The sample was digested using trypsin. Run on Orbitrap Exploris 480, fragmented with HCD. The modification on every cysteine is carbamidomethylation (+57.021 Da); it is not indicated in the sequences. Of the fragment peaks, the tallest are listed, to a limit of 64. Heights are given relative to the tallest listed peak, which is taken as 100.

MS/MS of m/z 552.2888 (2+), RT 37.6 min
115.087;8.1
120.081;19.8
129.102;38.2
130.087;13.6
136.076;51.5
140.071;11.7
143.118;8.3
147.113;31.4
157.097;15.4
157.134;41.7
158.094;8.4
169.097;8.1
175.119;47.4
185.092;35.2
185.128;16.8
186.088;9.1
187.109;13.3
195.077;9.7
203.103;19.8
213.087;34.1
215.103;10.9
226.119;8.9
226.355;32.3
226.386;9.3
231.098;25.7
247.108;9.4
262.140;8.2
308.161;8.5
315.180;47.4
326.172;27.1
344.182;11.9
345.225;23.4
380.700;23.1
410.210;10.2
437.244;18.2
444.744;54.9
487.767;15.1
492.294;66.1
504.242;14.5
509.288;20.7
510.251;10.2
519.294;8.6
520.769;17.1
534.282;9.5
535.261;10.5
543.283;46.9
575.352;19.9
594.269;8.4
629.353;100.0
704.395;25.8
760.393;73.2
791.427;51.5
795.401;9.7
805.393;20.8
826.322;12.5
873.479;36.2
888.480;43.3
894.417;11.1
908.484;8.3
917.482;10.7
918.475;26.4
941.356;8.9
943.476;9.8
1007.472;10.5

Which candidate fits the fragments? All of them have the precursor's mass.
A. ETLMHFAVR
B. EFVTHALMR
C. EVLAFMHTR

The answer is A. Matched fragment ions of the b and y series: 12 for A, 2 for B and 2 for C.

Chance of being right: 99%
Peaks accounted for: 120.08 -> F immonium | 158.09 -> y1-NH3+ | 175.12 -> y1+ | 203.10 -> a2+ | 213.09 -> b2-H2O+ | 231.10 -> b2+ | 315.18 -> y5++ | 326.17 -> b3-H2O+ | 344.18 -> b3+ | 345.23 -> y3+ | 380.70 -> y6++ | 437.24 -> y7++ | 487.77 -> y8++ | 492.29 -> y4+ | 543.28 -> p-H2O++ | 594.27 -> b5-H2O+ | 629.35 -> y5+ | 760.39 -> y6+ | 873.48 -> y7+